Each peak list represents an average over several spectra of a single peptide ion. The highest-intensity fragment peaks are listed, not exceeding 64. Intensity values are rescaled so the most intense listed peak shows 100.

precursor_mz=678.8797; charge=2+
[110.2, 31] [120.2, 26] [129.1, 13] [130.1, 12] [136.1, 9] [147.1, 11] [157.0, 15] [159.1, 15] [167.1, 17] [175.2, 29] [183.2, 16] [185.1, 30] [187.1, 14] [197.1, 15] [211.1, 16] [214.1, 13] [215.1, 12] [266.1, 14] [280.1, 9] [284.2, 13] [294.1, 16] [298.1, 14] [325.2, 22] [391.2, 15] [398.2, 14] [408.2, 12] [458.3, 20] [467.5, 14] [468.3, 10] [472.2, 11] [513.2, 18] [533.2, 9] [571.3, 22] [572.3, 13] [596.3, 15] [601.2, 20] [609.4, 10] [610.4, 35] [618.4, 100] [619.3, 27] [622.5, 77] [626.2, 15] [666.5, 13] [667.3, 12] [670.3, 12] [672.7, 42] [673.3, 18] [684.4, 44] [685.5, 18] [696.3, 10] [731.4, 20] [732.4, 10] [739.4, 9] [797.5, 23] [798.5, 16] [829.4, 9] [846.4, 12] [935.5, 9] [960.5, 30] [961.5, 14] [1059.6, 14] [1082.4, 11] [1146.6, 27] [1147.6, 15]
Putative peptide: IPSVNDIPLNFK
Probability: 0.99
Modified residues: none; Calculated monoisotopic mass: 1355.7449 Da; Backbone bonds with an ion: 10 of 11; Order not fixed by the main ion series: P8-L9
Marked peaks:
[110.2, 31] [none] [120.2, 26] [Imm-F] [129.1, 13] [y1-H2O] [130.1, 12] [none] [136.1, 9] [none] [147.1, 11] [y1] [157.0, 15] [none] [159.1, 15] [none] [167.1, 17] [none] [175.2, 29] [none] [183.2, 16] [a2] [185.1, 30] [none] [187.1, 14] [none] [197.1, 15] [none] [211.1, 16] [b2] [214.1, 13] [none] [215.1, 12] [none] [266.1, 14] [none] [280.1, 9] [b3-H2O] [284.2, 13] [none] [294.1, 16] [y2] [298.1, 14] [b3] [325.2, 22] [none] [391.2, 15] [y3-NH3] [398.2, 14] [none] [408.2, 12] [y3] [458.3, 20] [none] [467.5, 14] [none] [468.3, 10] [none] [472.2, 11] [none] [513.2, 18] [none] [533.2, 9] [none] [571.3, 22] [none] [572.3, 13] [none] [596.3, 15] [none] [601.2, 20] [none] [609.4, 10] [none] [610.4, 35] [none] [618.4, 100] [y5] [619.3, 27] [y5+i] [622.5, 77] [y11^2] [626.2, 15] [b6] [666.5, 13] [none] [667.3, 12] [none] [670.3, 12] [none] [672.7, 42] [none] [673.3, 18] [none] [684.4, 44] [none] [685.5, 18] [none] [696.3, 10] [none] [731.4, 20] [y6] [732.4, 10] [y6+i] [739.4, 9] [b7] [797.5, 23] [none] [798.5, 16] [none] [829.4, 9] [y7-NH3] [846.4, 12] [y7] [935.5, 9] [none] [960.5, 30] [y8] [961.5, 14] [y8+i] [1059.6, 14] [y9] [1082.4, 11] [none] [1146.6, 27] [y10] [1147.6, 15] [y10+i]

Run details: Origin (species): Zea mays. Which fragmentation method? HCD. The fragment scans are low resolution (about ±0.5 m/z).